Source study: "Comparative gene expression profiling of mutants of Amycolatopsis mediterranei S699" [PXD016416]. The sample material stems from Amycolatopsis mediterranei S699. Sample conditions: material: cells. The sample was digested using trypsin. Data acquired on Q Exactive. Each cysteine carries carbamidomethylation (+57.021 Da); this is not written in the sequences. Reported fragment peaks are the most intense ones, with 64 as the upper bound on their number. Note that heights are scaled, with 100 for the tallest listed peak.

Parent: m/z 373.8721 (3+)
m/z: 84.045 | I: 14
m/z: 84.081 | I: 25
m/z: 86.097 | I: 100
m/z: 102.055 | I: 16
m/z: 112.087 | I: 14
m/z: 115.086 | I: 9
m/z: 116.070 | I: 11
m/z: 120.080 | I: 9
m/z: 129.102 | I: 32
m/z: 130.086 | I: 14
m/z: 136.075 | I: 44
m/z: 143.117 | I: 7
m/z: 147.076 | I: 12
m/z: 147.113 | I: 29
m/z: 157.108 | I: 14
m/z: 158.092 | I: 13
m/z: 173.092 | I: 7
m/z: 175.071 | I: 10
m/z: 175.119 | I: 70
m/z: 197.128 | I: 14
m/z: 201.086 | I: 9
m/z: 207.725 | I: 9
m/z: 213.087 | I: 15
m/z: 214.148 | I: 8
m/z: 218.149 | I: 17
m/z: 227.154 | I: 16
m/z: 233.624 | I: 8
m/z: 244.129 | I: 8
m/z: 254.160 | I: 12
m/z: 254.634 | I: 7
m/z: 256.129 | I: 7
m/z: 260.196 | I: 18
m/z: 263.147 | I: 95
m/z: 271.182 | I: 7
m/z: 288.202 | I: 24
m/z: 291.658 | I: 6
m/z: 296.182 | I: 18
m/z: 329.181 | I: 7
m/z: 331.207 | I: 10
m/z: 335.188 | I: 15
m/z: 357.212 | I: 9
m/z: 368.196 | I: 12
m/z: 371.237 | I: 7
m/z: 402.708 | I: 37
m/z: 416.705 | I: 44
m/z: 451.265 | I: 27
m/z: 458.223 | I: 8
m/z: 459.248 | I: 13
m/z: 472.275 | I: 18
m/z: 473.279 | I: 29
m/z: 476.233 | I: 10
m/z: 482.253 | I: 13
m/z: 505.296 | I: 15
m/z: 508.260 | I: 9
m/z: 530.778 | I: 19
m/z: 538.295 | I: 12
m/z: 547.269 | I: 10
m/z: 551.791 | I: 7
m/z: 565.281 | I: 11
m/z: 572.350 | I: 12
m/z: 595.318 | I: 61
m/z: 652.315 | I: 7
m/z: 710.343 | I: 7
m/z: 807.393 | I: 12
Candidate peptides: {"RRPDGSYIR": "99%"}
Modifications: none
Chemical formula: C47H78N18O14
Monoisotopic mass: 1118.5945 Da
Matched intensity: 55%
Backbone bonds with an ion: 8 of 8
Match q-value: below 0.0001
Protein: Large ribosomal subunit protein uL14 (rplN, A0A9R0U635)
Species: Amycolatopsis mediterranei
Measured neutral mass: 1118.594 Da
Order not shown by the fragments: none
Peak identities: y1 at 175.119 | y2 at 288.202 | y3 at 451.265 | y4 at 538.295 | y5 at 595.318 | y6 at 710.343 | y7 at 807.393 | y8²⁺ at 482.253 | b2²⁺ at 157.108 | b4²⁺ at 263.147 | b5²⁺ at 291.658 | b7²⁺ at 416.705 | y1-NH3 at 158.092 | b2-NH3 at 296.182 | b4-NH3 at 508.260 | b4-NH3²⁺ at 254.634 | b5-NH3 at 565.281 | b6-NH3 at 652.315 | prec-NH3³⁺ at 368.196 | int. PD at 213.087 | int. RP at 254.160 | Imm-L/I at 86.097 | Imm-R-NH3 at 112.087 | Imm-Y at 136.075